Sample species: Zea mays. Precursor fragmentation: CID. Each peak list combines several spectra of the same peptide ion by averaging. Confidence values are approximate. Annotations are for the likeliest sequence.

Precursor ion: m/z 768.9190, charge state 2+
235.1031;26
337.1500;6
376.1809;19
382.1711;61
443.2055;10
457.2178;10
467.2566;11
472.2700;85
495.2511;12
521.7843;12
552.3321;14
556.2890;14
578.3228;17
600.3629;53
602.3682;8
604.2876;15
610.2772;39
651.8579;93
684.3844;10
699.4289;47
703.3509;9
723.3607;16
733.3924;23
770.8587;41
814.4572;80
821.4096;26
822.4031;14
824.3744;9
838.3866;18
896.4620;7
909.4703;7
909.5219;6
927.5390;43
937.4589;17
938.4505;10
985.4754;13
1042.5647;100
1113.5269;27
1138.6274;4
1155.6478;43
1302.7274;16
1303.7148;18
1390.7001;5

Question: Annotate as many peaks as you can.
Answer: 235.1031 b2; 376.1809 int. FLD; 382.1711 b3; 443.2055 int. DLDV; 457.2178 int. LDLD; 467.2566 a4; 472.2700 y4; 495.2511 b4; 521.7843 y9++; 578.3228 y10++; 600.3629 y5; 610.2772 b5; 651.8579 y11++; 699.4289 y6; 723.3607 b6; 733.3924 y12++; 814.4572 y7; 838.3866 b7; 909.4703 a8; 909.5219 y8-H2O; 927.5390 y8; 937.4589 b8; 938.4505 b8 M+1; 1042.5647 y9; 1138.6274 y10-NH3; 1155.6478 y10; 1302.7274 y11; 1303.7148 y11 M+1; 1390.7001 b12

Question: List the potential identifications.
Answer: AYFLDLDVKPLDK
How sure: 99%

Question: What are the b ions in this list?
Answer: b2, b3, b4, b5, b6, b7, b8 and b12.

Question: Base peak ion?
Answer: The ion y9 accounts for m/z 1042.5647: the last 9 residues (DLDVKPLDK), charge 1+.